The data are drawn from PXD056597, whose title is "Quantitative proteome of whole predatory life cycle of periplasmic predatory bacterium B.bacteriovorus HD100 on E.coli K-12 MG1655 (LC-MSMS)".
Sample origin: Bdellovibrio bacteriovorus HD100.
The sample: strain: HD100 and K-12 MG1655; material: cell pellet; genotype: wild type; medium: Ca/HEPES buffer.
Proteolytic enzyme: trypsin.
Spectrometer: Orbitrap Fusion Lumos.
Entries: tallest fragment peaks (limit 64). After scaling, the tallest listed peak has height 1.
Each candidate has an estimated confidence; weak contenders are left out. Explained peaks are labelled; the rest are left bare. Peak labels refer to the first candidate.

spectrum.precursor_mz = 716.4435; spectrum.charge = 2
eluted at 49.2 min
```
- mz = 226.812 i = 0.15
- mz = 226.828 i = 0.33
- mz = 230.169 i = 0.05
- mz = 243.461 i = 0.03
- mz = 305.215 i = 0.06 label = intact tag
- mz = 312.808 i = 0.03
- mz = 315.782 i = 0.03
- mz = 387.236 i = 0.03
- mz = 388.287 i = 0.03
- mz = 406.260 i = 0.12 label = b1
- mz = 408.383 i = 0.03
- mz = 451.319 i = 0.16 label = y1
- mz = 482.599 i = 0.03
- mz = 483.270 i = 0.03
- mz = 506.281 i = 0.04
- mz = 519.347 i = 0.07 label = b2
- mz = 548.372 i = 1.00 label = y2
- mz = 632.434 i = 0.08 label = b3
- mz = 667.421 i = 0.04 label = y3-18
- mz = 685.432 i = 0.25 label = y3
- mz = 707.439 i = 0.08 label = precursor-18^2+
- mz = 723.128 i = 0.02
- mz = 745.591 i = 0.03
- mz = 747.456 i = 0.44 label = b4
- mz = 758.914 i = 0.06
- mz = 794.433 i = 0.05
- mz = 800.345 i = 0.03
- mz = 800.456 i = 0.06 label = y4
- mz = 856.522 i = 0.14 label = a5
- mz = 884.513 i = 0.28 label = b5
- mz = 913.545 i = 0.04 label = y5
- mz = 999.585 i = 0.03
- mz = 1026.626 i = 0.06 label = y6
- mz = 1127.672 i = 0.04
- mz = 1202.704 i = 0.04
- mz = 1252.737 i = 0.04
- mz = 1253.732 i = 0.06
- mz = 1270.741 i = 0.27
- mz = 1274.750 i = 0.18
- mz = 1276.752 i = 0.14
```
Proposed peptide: [TMTpro]-TILDHPK[TMTpro] (99%)
Chemical formula: C53[13C]14H112N12[15N]4O17
Theoretical neutral mass: 1430.8742 Da
Precursor mass error: -1.3 ppm
Intensity explained: 61%
Order not shown by the fragments: none